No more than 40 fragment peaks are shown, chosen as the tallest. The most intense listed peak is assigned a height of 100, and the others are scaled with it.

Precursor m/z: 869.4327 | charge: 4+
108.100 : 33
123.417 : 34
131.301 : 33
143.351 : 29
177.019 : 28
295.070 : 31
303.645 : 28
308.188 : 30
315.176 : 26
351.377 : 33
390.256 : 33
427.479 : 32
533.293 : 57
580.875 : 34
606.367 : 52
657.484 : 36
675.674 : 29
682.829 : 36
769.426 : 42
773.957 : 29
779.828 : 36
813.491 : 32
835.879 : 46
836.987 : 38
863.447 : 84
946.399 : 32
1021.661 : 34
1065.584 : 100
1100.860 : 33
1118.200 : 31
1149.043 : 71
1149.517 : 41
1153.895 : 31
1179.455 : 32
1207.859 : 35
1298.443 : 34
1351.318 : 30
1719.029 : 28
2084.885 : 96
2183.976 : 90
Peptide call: DC[Propionamide]FIVYQGHHGDVGAPMADVILPGAAYTEK[TMT6plex] [0.60]
Measured neutral mass: 3473.702 Da
Marked peaks:
y8++: 533.29
y3: 606.37
y4: 769.43
b15++: 835.88
y8: 1065.58
b21++: 1149.04
b19: 2084.89
b20: 2183.98

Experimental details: The sample analysed here came from Mus musculus. Recorded for this sample: material: brain myelin; mixed conditions: wild type and FA2H knockout at 6, 13 and 17 months. Protein digestion was performed with trypsin. Instrument for these spectra: LTQ Orbitrap Velos. Peaks come from MaxQuant's processed lists, in which most multiply charged fragments are given as 1+.